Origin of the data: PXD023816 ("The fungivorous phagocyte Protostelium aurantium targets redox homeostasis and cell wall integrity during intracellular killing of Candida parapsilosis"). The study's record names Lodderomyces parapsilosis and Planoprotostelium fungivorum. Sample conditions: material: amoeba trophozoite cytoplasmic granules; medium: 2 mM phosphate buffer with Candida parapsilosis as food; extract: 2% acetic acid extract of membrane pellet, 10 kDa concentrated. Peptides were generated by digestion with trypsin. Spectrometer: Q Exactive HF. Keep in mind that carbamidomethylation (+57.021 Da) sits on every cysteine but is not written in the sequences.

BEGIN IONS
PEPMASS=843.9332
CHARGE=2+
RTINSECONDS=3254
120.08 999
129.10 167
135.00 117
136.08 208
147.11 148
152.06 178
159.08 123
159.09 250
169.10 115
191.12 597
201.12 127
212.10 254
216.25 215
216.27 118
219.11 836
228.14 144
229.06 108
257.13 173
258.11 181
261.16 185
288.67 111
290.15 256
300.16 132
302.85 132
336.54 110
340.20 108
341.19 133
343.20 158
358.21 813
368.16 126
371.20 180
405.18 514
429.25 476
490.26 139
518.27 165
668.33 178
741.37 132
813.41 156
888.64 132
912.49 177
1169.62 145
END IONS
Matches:
#1 FAADIAWVQQQAPNK (near certain)
Bonds covered: 10 of 14
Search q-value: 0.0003
Protein: glucan endo-1,3-beta-D-glucosidase (PROFUN_02186, A0A2P6NZE0)
Location: 202-216
Residues whose order the peaks leave open: F1-A2, A6-W7
Labelled peaks: immonium F 120.08; y1-H2O 129.10; y1 147.11; immonium W 159.09; internal AP 169.10; a2 191.12; internal PN 212.10; b2 219.11; internal VQ 228.14; internal QQ 257.13; internal AAD 258.11; y2 261.16; b3 290.15; internal ADI 300.16; y3-H2O 340.20; y3-NH3 341.19; y3 358.21; b4 405.18; y4 429.25; b5 518.27; y6-NH3 668.33; y7 813.41; y8 912.49; y10 1169.62